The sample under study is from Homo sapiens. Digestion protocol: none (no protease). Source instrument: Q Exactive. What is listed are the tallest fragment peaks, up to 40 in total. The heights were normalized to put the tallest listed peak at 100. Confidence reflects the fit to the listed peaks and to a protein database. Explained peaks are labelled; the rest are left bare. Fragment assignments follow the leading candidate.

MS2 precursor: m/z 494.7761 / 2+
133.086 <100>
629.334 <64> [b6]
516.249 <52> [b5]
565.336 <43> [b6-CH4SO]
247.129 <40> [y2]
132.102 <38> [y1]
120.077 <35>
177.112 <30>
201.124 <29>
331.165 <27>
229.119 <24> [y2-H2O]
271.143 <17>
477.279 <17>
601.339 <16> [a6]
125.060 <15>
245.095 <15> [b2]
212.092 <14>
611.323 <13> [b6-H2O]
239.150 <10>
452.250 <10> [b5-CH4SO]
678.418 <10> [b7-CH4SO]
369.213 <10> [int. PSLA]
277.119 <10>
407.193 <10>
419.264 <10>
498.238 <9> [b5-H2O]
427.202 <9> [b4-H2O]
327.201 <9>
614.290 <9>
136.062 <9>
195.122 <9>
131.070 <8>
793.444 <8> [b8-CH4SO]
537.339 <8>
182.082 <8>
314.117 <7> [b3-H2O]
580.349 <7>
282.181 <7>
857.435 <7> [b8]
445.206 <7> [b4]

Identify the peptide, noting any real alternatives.
* M(ox)PSLALLDL: confident

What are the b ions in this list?
b2, b4, b5, b6 and b8.

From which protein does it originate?
Tonsoku-like protein (TONSL, Q96HA7), residues 1097 to 1105.

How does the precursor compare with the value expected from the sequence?
Computed m/z 494.7728, giving +6.6 ppm error.

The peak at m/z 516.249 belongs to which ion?
Ion: b5. m/z: 516.249. Corresponds to the first 5 residues (MPSLA), charge 1+.